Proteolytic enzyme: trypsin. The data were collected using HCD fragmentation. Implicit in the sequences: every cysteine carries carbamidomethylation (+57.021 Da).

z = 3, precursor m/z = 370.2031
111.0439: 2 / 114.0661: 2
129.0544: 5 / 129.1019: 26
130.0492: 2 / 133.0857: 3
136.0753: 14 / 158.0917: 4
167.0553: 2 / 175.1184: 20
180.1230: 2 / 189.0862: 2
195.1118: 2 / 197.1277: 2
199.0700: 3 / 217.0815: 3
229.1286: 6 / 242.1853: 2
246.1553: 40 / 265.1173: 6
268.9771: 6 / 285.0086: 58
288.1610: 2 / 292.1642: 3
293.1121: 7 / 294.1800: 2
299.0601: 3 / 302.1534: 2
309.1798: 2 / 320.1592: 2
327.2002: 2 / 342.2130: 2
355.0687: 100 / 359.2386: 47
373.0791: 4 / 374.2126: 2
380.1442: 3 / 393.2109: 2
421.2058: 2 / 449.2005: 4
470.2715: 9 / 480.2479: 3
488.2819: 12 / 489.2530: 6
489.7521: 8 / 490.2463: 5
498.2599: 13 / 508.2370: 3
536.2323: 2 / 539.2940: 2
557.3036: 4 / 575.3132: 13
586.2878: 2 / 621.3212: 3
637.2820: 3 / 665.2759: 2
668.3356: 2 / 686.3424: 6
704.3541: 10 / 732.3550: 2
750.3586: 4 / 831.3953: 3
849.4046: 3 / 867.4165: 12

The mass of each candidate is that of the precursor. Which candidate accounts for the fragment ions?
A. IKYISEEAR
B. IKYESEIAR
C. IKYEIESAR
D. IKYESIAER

B fits best. Series b and y, matched ions: 6 for A, 13 for B, 8 for C and 9 for D.

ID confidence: 99%
Identified fragments: {"175.1184": "y1", "246.1553": "y2", "359.2386": "y3", "180.1230": "y3++", "488.2819": "y4", "575.3132": "y5", "288.1610": "y5++", "704.3541": "y6", "867.4165": "y7", "498.2599": "y8++", "242.1853": "b2", "621.3212": "b5", "750.3586": "b6", "158.0917": "y1-NH3", "229.1286": "y2-NH3", "342.2130": "y3-NH3", "470.2715": "y4-H2O", "557.3036": "y5-H2O", "686.3424": "y6-H2O", "849.4046": "y7-H2O", "489.2530": "y8-H2O++", "732.3550": "b6-H2O", "189.0862": "internal-ES-CO", "199.0700": "internal-ES-H2O", "217.0815": "internal-ES", "265.1173": "internal-YE-CO", "292.1642": "internal-KY", "293.1121": "internal-YE", "380.1442": "internal-YES", "421.2058": "internal-KYE", "508.2370": "internal-KYES", "136.0753": "Y immonium"}